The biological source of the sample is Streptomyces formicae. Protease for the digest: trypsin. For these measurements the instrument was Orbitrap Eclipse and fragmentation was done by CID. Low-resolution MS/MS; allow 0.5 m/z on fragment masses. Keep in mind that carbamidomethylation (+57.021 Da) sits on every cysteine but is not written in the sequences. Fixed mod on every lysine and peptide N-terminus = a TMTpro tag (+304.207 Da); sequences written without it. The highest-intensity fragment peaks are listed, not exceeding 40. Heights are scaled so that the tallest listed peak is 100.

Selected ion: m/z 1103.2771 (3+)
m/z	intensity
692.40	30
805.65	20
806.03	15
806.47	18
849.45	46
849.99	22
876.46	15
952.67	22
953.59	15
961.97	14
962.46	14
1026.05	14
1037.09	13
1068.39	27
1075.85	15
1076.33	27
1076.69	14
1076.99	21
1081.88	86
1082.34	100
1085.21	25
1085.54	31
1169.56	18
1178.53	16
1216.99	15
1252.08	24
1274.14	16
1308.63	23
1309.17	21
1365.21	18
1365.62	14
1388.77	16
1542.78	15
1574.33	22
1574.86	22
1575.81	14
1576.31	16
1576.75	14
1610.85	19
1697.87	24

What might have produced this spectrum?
{"IDLDDKQFNPQQM[Oxidation]SAFILQK": "near certain, 99%"}

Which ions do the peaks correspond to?
m/z 849.45: b9++
m/z 692.40: y3
m/z 1252.08: b16++
m/z 1697.87: b9
m/z 952.67: y5
m/z 1309.17: b17++
m/z 805.65: y4
m/z 1610.85: y11
m/z 1169.56: b15-H2O++
m/z 1365.21: b18++
m/z 1274.14: y16++
m/z 1178.53: b15++
m/z 1216.99: y15++
m/z 876.46: b5
m/z 953.59: y5 isotope
m/z 806.03: y11++
m/z 1026.05: b12++
m/z 961.97: b11++

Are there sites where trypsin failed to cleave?
Yes: after K6 (1 in all).

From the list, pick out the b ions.
b5, b9, b11, b12, b15, b16, b17 and b18.

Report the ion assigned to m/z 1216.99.
The signal at m/z 1216.99 is annotated y15++: the last 15 residues (KQFNPQQMSAFILQK), charge 2+.

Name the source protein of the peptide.
Chaperone protein DnaK (dnaK, A0A291QBS4), residues 79 to 98.